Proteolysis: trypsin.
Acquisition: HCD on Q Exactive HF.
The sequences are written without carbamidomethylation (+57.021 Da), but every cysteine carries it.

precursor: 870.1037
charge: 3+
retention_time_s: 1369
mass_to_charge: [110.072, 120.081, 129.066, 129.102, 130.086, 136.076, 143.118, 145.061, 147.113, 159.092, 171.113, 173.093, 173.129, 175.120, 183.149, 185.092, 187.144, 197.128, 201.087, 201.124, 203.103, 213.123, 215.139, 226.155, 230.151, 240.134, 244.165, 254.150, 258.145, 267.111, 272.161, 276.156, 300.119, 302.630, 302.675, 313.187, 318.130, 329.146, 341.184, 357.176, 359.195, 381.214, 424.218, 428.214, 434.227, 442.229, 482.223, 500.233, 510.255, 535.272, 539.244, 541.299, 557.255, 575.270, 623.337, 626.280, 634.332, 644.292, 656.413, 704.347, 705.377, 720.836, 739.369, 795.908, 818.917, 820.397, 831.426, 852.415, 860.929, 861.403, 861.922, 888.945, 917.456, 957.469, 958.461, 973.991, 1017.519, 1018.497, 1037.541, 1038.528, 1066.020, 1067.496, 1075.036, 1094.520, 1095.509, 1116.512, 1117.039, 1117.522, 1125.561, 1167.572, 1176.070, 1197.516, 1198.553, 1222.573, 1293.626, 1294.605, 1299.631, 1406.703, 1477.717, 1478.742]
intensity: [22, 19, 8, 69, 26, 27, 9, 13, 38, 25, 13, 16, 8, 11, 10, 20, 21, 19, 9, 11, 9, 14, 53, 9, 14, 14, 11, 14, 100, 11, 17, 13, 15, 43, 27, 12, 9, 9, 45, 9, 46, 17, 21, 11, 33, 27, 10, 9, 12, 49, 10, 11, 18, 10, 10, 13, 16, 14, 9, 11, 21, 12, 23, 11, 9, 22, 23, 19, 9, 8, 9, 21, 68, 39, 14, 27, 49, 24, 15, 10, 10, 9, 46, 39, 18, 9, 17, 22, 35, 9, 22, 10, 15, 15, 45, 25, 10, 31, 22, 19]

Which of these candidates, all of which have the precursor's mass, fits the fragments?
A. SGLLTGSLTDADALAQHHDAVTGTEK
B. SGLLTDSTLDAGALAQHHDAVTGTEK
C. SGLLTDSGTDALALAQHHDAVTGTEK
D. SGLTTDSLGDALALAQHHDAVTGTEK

D - SGLTTDSLGDALALAQHHDAVTGTEK. Counting the matched b and y ions gives 17 for A, 19 for B, 20 for C and 27 for D.

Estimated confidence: secure
Peaks accounted for: 110.07 [imm(H)], 129.10 [y1-H2O+], 130.09 [y1-NH3+], 143.12 [int GL-CO], 145.06 [b2+], 147.11 [y1+], 171.11 [int GL], 173.13 [int SL-CO], 185.09 [int TT-H2O], 187.14 [int LT-CO], 197.13 [int LT-H2O], 201.12 [int SL], 203.10 [int TT], 215.14 [int LT], 230.15 [a3+], 240.13 [b3-H2O+], 254.15 [int GLT-H2O], 258.15 [b3+], 272.16 [int GLT], 276.16 [y2+], 300.12 [int TTD-H2O], 313.19 [int LAQ], 318.13 [int TTD], 341.18 [b4-H2O+], 357.18 [int LGDA], 359.20 [b4+], 434.23 [y4+], 442.23 [b5-H2O+], 535.27 [y5+], 539.24 [y10-NH3++], 557.26 [b6-H2O+], 575.27 [b6+], 634.33 [y6+], 644.29 [b7-H2O+], 705.38 [y7+], 739.37 [y14++], 795.91 [y15++], 820.40 [y8+], 831.43 [y16++], 888.95 [y17++], 917.46 [y18++], 957.47 [y9+], 973.99 [y19++], 1017.52 [y20++], 1066.02 [y21-H2O++], 1075.04 [y21++], 1094.52 [y10+], 1117.04 [y22-NH3++], 1125.56 [y22++], 1167.57 [y23-NH3++], 1176.07 [y23++], 1222.57 [y11+], 1293.63 [y12+], 1406.70 [y13+], 1477.72 [y14+]